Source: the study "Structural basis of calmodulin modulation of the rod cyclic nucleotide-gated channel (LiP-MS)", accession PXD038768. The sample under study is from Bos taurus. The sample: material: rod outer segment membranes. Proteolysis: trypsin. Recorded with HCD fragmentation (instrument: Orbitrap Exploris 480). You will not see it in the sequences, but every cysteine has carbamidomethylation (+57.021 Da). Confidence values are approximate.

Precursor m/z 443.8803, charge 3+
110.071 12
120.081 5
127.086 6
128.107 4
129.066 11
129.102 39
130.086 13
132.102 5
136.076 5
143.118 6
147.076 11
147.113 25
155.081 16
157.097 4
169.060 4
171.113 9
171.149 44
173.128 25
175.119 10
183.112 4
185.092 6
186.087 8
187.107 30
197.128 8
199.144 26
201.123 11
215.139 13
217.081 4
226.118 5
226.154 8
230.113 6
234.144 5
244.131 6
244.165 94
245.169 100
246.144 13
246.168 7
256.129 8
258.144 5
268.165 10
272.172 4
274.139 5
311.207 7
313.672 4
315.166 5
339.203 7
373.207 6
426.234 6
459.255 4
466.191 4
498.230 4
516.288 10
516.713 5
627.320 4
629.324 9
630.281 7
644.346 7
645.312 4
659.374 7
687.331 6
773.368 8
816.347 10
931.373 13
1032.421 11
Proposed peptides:
1) VVVTDGESHDGSK (99%)
Mods: none
Error: -1.3 ppm
Backbone bonds with an ion: 7 of 12
Protein: Integrin alpha-2 (ITGA2, P53710)
Species: Bos taurus
Peptide ends: one end was not made by the enzyme
Residues whose order the peaks leave open: G6-E7, S8-G11
Ion assignments:
147.113  y1 +K
234.144  y2 +S
630.281  y6
816.347  y8 +GE
931.373  y9 +D
466.191  y9^2
1032.421  y10 +T
516.713  y10^2
199.144  b2 +VV
129.102  y1-18
130.086  y1-17
274.139  y3-17
171.149  a2
110.071  Imm-H